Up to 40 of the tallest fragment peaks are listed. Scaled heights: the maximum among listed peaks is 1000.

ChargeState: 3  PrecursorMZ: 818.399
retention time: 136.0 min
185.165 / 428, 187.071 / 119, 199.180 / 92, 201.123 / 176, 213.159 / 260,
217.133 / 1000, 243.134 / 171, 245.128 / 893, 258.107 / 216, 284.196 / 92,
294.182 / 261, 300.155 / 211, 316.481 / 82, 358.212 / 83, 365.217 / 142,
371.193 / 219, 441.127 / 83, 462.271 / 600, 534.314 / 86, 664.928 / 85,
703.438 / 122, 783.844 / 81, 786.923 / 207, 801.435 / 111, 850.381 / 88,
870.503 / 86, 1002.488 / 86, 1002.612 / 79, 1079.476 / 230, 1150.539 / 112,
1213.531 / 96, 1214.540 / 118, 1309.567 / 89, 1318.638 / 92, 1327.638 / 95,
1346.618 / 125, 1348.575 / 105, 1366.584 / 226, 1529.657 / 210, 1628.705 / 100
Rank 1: VLADALIEVYGTEGSTGSHDFSGK
Match probability: 0.90
Modifications: none | Chemical formula: C107H165N27O39 | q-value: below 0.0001 | Protein: Hydrolase, haloacid dehalogenase-like family (CT1708, Q8KBS5) | Protein's organism: Chlorobaculum tepidum | Neutral mass: 2452.175 Da
Assigned peaks: 185.165 = a(2), 213.159 = b(2), 258.107 = ADA internal, 284.196 = b(3), 300.155 = LAD internal, 371.193 = LADA internal, 1079.476 = y(11), 1309.567 = y(13), 1348.575 = y(14)-H2O, 1366.584 = y(14), 1529.657 = y(15), 1628.705 = y(16)

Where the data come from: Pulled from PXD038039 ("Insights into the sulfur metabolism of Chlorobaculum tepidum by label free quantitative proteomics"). The material is from Chlorobaculum tepidum TLS. Recorded for this sample: material: whole cell lysate; time: 40 hours post incubation. enzyme=trypsin. The method of fragmentation was HCD.